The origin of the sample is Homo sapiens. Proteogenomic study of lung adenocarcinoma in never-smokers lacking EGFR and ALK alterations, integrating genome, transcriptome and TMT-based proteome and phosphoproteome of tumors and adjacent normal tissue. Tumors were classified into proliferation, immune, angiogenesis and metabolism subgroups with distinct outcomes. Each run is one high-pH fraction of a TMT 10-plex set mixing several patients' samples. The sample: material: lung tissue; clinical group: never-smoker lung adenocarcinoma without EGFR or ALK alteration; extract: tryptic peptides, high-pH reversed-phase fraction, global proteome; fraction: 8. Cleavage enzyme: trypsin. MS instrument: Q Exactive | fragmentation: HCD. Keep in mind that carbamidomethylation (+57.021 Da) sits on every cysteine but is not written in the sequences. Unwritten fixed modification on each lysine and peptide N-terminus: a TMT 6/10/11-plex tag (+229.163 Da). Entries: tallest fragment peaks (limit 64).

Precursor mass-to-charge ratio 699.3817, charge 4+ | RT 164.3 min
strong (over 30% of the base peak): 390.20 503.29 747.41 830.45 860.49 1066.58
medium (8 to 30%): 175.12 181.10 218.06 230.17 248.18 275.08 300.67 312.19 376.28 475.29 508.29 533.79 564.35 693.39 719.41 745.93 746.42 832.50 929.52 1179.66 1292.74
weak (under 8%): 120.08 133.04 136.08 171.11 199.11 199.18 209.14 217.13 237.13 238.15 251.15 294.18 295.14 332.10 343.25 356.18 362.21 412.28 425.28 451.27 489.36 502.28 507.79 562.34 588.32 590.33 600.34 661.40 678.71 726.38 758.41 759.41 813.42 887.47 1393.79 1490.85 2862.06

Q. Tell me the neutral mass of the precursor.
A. First m/z − 1.00728, then × 4: 2793.498 Da.

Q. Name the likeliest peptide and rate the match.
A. CLPFIIGCNPTILHVHELYIR
Match confidence: 0.99
Other candidates: none in contention

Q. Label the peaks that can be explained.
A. immonium F at 120.08; immonium C(cam) at 133.04; immonium Y at 136.08; internal IG at 171.11; y1 at 175.12; internal PT-H2O at 181.10; internal PT at 199.11; internal HV-CO at 209.14; internal GC at 218.06; intact tag at 230.17; internal HV at 237.13; internal LH at 251.15; internal CN at 275.08; internal PTI-H2O at 294.18; internal PTI at 312.19; internal GCN at 332.10; a1 at 362.21; b1 at 390.20; internal PTIL at 425.28; y3 at 451.27; a2 at 475.29; b2 at 503.29; y8++ at 533.79; internal PTILH at 562.34; y4 at 564.35; y9++ at 590.33; b3 at 600.34; internal PTILHV at 661.40; y5 at 693.39; a4 at 719.41; y12++ at 745.93; b4 at 747.41; y6-NH3 at 813.42; y6 at 830.45; a5 at 832.50; b5 at 860.49; y7 at 929.52; y8 at 1066.58; y9 at 1179.66; y10 at 1292.74; y11 at 1393.79; y12 at 1490.85